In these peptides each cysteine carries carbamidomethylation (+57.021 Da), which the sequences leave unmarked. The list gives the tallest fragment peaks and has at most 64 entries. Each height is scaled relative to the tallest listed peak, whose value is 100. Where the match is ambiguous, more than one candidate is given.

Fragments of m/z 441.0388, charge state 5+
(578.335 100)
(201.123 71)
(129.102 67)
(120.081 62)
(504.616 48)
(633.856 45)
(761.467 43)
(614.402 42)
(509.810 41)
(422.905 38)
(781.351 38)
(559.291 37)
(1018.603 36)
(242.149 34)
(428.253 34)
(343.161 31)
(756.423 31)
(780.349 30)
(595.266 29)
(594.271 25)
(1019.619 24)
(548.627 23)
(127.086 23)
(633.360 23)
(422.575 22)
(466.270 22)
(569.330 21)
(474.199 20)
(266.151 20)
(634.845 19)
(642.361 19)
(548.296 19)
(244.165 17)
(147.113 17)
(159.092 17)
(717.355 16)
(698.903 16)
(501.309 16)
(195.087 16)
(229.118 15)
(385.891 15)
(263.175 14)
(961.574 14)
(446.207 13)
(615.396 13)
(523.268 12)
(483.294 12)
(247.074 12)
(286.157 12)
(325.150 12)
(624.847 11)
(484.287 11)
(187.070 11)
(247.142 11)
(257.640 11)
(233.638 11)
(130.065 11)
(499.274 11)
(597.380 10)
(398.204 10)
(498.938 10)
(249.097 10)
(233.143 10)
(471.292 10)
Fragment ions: imm F 120.08; y1-18 129.10; y1 147.11; GE internal 187.07; HG internal 195.09; SL internal 201.12; DL internal 229.12; LQ internal 242.15; y2 244.17; MD internal 247.07; y10^3 385.89; b4 428.25; KGEM internal 446.21; y12^3 466.27; y4-17 484.29; y4 501.31; y13^3 504.62; y9^2 509.81; y14^3 548.30; y14^3 13C 548.63; b5 559.29; y10-18^2 569.33; y10^2 578.34; y5-17 597.38; y5 614.40; y11-18^2 633.36; y11-17^2 633.86; y11^2 642.36; y12^2 698.90; y13^2 756.42; y6 761.47; y8 961.57; y9 1018.60
Best hit: LKGEMMDLQHGSLFLRTPK (high, 99%)
Mods: none; Molecular formula: C97H161N27O27S2; Calculated monoisotopic mass: 2200.1497 Da; Error: +3.6 ppm; Intensity explained: 65%; Cleavages seen: 13 of 18; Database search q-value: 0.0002; Protein: L-lactate dehydrogenase A chain (LDHA, P00338); Position in protein: 58-76; Species: Homo sapiens; Neutral mass: 2200.158 Da; Residues whose order the peaks leave open: L1-E4, S12-L13, R16-T17

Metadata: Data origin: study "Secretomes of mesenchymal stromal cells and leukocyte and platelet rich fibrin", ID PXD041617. This one is from Homo sapiens. Recorded for this sample: material: L-PRF conditioned medium; extract: conditioned medium, 3 kDa ultrafiltration. Digestion protease: trypsin. The measurements used LTQ Orbitrap Elite as the mass spectrometer and HCD for fragmentation.